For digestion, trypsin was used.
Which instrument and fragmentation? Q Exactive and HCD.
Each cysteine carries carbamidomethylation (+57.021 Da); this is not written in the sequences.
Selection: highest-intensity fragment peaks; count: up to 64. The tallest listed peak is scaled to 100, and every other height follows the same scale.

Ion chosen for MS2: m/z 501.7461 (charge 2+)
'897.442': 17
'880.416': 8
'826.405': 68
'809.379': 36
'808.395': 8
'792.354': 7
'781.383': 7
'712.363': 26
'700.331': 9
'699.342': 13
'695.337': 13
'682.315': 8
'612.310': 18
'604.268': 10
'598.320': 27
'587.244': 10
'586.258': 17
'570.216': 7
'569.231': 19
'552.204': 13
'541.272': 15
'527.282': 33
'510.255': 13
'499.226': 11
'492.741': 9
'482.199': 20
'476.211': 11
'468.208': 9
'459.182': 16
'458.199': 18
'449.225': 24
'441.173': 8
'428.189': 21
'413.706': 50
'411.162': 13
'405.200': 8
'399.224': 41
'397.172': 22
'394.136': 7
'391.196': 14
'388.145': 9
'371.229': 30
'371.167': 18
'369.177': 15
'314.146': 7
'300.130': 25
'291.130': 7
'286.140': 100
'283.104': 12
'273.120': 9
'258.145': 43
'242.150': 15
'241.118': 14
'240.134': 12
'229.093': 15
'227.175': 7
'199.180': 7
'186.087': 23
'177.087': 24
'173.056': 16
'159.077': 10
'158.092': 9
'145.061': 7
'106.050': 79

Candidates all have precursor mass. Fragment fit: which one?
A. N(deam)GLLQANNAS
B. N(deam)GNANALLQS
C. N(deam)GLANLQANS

Candidate A. b and y ions matched to peaks: 13 for A, 3 for B and 6 for C.

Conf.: 98%
Identified fragments: {"y1": 106.050, "y2": 177.087, "y3": 291.130, "y5": 476.211, "y6": 604.268, "b2": 173.056, "b3": 286.140, "b4": 399.224, "b5": 527.282, "b6": 598.320, "b7": 712.363, "b8": 826.405, "b9": 897.442, "y2-18": 159.077, "y3-18": 273.120, "y4-17": 388.145, "y5-18": 458.199, "y5-17": 459.182, "y6-18": 586.258, "y6-17": 587.244, "y7-18": 699.342, "y7-17": 700.331, "b5-17": 510.255, "b7-17": 695.337, "b8-18": 808.395, "b8-17": 809.379, "b9-17": 880.416, "a2": 145.061, "a3": 258.145, "a4": 371.229, "prec-18^2": 492.741, "int AN-28": 158.092, "int AN": 186.087, "int LL-28": 199.180, "int LL": 227.175, "int NN": 229.093, "int LQ": 242.150, "int ANN": 300.130, "int QAN": 314.146, "int ANNA": 371.167, "int QANN": 428.189}